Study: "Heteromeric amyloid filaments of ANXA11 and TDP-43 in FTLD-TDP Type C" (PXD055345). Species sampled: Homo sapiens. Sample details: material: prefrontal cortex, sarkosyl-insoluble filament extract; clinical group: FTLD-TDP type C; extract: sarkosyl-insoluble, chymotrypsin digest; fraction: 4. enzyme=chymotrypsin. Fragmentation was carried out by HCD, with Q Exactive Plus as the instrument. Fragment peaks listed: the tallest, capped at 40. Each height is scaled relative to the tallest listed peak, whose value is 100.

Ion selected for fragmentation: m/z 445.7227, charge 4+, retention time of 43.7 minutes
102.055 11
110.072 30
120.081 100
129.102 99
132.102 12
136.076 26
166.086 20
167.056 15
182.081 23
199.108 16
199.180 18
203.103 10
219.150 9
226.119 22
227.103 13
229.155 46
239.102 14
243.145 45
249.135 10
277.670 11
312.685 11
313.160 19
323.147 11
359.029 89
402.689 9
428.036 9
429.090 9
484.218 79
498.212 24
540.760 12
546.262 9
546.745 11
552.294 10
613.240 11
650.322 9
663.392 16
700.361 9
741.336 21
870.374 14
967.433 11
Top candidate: KHFVGMLPEKDC[Carbamidomethyl]RY
Probability correct: 99%
Modified residues: carbamidomethylation on C12 | Elemental formula: C79H122N22O21S2 | Monoisotopic mass: 1778.8596 Da | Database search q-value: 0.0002 | From protein: Destrin (DSTN, P60981) | Position in protein: 69-82 | Protein's organism: Homo sapiens | Precursor neutral mass: 1778.862 Da | Residues the ladder does not order: K1-M6, C12-R13
Peak labels: {"immonium E": 102.055, "immonium H": 110.072, "immonium F": 120.081, "immonium Y": 136.076, "y1": 182.081, "PE-CO internal": 199.108, "PE internal": 227.103, "b2-NH3": 249.135, "y7+++": 323.147, "y7++": 484.218, "y3": 498.212, "y8++": 540.760, "b5-NH3": 552.294, "y4": 613.240, "b6": 700.361, "y5": 741.336, "y6": 870.374, "y7": 967.433}